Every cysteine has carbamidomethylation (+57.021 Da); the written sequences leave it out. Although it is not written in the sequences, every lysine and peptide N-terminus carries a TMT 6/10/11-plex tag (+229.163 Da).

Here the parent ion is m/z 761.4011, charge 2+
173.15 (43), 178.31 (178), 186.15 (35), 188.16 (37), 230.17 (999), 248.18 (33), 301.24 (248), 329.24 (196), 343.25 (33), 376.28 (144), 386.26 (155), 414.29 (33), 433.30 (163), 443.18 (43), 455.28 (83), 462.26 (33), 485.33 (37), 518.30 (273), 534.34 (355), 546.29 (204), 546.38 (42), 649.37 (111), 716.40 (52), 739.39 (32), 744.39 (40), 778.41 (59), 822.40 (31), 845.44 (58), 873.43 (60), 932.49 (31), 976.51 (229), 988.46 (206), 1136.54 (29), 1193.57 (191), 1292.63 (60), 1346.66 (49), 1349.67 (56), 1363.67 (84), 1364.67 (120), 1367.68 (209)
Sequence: VGCPTEDTGK
Confidence in the match: 0.99
Not ruled out: none close
Theoretical neutral mass: 1520.7910 Da
Intensity explained: 75%
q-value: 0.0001
From protein: Bile salt-activated lipase (Cel, Q64285)
Location: 264-273
Measured neutral mass: 1520.788 Da
Stretches of unproven order: P4-T5
Ions assigned:
376.28 y1
433.30 y2
534.34 y3
649.37 y4
778.41 y5
976.51 y7
1136.54 y8
1193.57 y9
329.24 b1
386.26 b2
546.29 b3
744.39 b5
873.43 b6
988.46 b7
301.24 a1
518.30 a3
716.40 a5
845.44 a6
443.18 int PTED
230.17 cleaved tag

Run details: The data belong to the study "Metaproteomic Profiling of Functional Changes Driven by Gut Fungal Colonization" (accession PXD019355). The sample was obtained from Mus musculus. Recorded for this sample: material: jejunal tissue. Peptides were produced with trypsin as the protease. The instrument was Orbitrap Fusion Lumos, and the fragmentation method was HCD.